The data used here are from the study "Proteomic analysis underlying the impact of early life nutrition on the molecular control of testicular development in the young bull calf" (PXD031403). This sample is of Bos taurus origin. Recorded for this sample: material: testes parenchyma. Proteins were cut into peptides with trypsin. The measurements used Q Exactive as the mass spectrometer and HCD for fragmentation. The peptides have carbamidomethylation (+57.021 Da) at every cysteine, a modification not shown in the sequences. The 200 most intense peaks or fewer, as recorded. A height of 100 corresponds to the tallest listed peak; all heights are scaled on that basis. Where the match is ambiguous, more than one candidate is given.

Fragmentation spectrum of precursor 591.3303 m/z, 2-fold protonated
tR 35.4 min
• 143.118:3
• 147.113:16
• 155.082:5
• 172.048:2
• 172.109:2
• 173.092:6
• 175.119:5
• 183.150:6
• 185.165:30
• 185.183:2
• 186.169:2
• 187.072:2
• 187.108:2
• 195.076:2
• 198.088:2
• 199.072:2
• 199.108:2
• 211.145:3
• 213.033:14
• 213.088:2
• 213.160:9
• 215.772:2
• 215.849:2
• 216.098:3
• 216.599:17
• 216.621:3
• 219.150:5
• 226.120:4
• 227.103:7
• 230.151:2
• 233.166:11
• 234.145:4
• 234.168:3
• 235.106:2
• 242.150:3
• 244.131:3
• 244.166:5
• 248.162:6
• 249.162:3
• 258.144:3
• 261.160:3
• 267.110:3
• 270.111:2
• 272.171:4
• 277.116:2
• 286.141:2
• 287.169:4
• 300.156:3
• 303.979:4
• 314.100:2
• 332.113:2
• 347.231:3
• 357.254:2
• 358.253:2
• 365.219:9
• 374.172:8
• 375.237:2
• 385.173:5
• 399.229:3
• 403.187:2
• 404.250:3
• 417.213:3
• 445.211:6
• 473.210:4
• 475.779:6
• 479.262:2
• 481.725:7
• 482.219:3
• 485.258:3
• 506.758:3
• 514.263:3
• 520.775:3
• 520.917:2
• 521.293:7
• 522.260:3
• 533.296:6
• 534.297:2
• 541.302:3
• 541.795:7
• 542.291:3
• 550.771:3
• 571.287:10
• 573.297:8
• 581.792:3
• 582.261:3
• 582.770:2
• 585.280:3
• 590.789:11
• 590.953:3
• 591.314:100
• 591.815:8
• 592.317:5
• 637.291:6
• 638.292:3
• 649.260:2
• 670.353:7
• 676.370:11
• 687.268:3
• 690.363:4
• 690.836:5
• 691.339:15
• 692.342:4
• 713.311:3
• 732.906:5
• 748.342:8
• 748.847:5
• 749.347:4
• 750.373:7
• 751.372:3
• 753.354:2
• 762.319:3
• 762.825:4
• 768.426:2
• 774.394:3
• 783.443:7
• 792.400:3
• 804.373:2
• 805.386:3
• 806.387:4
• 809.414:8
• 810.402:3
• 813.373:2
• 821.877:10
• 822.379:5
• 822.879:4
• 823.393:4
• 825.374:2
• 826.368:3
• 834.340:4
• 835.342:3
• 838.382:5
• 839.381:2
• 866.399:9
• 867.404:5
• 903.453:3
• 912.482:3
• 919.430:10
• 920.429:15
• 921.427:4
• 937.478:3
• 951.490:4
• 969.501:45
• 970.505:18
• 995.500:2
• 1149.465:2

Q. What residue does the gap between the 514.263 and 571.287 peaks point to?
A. The gap is 57.024, which matches glycine (G), residue mass 57.021.

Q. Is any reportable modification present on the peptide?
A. No, there is none to report.

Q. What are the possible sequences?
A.
- VIGELVGHTEK - 0.99

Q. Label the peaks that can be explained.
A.
mz,ion
147.113,y1
185.165,a2
186.169,a2 iso1
213.160,b2
258.144,y2-H2O
286.141,y5^2
300.156,internal IGE
399.229,b4
485.258,y9^2
514.263,y4
541.795,y10^2
571.287,y5
670.353,y6
783.443,y7
912.482,y8
951.490,y9-H2O
969.501,y9
970.505,y9 iso1

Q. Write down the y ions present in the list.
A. y1, y4, y5, y6, y7, y8, y9 and y10.

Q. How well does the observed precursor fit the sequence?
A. Since the calculated m/z is 591.3299, the error works out to +0.7 ppm.

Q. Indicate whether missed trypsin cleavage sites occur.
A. Zero.

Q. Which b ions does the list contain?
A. b2 and b4.